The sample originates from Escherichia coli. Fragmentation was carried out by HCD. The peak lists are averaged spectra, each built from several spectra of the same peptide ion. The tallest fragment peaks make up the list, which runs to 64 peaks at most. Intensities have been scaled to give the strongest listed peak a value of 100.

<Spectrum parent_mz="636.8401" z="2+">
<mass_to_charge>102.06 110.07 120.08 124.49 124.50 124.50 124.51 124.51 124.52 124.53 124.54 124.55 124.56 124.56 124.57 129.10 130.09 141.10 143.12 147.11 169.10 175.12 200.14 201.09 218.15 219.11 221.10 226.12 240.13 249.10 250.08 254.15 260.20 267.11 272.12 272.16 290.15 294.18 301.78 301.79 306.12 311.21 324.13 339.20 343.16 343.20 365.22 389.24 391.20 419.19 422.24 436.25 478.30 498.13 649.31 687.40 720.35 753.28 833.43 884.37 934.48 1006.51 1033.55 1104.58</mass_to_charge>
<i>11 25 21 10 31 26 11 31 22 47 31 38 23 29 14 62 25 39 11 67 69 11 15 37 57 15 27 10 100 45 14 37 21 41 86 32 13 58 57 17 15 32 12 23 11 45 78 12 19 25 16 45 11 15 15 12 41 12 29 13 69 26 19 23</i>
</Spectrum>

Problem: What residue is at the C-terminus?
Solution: That is arginine (R).

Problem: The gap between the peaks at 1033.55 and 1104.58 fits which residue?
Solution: Measured gap 71.03 versus residue mass 71.04: a match to alanine (A).

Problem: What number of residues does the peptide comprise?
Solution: 13 residues long.

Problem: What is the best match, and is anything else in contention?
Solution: PAAVTIATNMAGR
Match probability: 99%
Other contenders: none found

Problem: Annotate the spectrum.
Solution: 141.10 -> a2; 169.10 -> b2; 175.12 -> y1; 240.13 -> b3; 254.15 -> internal-AVT-18; 272.16 -> internal-AVT; 311.21 -> a4; 339.20 -> b4; 343.20 -> internal-AAVT; 422.24 -> b5-18; 649.31 -> y6; 720.35 -> y7; 833.43 -> y8; 934.48 -> y9; 1033.55 -> y10; 1104.58 -> y11